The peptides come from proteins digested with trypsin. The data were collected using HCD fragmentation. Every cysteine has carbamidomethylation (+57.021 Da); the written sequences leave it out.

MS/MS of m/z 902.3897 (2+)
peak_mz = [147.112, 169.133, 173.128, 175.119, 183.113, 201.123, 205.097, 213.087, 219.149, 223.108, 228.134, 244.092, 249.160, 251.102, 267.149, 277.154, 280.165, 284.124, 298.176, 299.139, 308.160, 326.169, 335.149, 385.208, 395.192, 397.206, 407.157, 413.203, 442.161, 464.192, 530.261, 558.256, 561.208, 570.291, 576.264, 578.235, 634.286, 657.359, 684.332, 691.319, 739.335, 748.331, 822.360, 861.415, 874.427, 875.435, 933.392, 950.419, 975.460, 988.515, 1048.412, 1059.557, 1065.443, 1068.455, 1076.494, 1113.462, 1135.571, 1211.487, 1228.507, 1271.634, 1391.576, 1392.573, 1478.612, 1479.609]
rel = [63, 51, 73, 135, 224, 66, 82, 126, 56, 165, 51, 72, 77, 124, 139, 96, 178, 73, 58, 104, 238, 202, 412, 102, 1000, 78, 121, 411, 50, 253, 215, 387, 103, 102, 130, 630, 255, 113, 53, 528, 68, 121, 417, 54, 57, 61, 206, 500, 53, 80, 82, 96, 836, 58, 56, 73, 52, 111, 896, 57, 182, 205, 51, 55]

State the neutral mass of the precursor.
Neutral mass = 2 × (m/z − 1.00728) = 1802.765 Da.

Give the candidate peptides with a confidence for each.
(pyro)-QTLSYYDQMLNECR [0.99]

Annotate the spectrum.
internal LS-CO at 173.128, y1+ at 175.119, internal LS-H2O at 183.113, internal LS at 201.123, b2+ at 213.087, internal SY-CO at 223.108, internal LN at 228.134, internal DQ at 244.092, internal SY at 251.102, a3+ at 298.176, b3-H2O+ at 308.160, b3+ at 326.169, y2+ at 335.149, a4+ at 385.208, b4-H2O+ at 395.192, internal YDQ at 407.157, b4+ at 413.203, internal YYD at 442.161, y3+ at 464.192, b5-H2O+ at 558.256, y4-NH3+ at 561.208, b5+ at 576.264, y4+ at 578.235, y5+ at 691.319, b6+ at 739.335, y6+ at 822.360, y7-NH3+ at 933.392, y7+ at 950.419, y8-NH3+ at 1048.412, y8+ at 1065.443, b9+ at 1113.462, y9-NH3+ at 1211.487, y9+ at 1228.507, y10+ at 1391.576, y10+ isotope at 1392.573, y11+ at 1478.612, y11+ isotope at 1479.609